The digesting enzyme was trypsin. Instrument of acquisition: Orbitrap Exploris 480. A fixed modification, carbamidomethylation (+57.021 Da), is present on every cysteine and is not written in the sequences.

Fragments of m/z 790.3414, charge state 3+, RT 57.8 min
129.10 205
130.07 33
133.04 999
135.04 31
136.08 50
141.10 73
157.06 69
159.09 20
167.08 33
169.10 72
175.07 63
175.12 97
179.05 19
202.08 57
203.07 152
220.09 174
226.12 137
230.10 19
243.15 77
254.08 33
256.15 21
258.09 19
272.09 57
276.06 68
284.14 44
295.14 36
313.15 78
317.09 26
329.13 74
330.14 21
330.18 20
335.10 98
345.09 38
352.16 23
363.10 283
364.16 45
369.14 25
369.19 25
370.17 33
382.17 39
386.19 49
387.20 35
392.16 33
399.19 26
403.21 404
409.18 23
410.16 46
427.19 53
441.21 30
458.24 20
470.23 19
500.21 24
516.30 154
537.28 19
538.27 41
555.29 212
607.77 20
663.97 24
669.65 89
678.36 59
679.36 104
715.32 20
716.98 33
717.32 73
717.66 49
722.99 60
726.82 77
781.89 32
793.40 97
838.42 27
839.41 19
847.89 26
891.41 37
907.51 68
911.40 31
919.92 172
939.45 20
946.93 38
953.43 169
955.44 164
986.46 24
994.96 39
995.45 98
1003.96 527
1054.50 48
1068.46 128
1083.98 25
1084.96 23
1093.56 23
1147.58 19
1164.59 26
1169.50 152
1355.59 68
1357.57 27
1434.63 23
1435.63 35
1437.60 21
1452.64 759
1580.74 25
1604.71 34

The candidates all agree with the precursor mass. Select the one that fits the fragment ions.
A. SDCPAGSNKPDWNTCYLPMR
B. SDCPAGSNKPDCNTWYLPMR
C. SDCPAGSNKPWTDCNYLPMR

C, peptide SDCPAGSNKPWTDCNYLPMR. Matched b and y ions per candidate: 18 for A, 16 for B and 20 for C.

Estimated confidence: 99%
Annotation:
mz,ion
133.04,immonium C(cam)
136.08,immonium Y
141.10,PA-CO internal
159.09,immonium W
169.10,PA internal
175.07,a2
175.12,y1
202.08,SN internal
203.07,b2
226.12,PAG internal
230.10,CP-CO internal
243.15,NK internal
256.15,PW-CO internal
258.09,CP internal
276.06,DC internal
284.14,PW internal
313.15,PAGS internal
329.13,CPA internal
330.18,SNK internal
335.10,a3
345.09,b3-H2O
363.10,b3
386.19,y3-NH3
387.20,GSNK internal
403.21,y3
427.19,PAGSN internal
500.21,PWTD internal
516.30,y4
555.29,PAGSNK internal
669.65,y17³⁺
679.36,y5
722.99,y18³⁺
726.82,y11²⁺
793.40,y6
847.89,y13²⁺
891.41,y14²⁺
911.40,y15-NH3²⁺
919.92,y15²⁺
946.93,y16-NH3²⁺
953.43,y7
955.44,y16²⁺
994.96,y17-H2O²⁺
995.45,y17-NH3²⁺
1003.96,y17²⁺
1068.46,y8
1083.98,y18²⁺
1169.50,y9
1355.59,y10
1434.63,y11-H2O
1435.63,y11-H2O M+1
1452.64,y11
1580.74,y12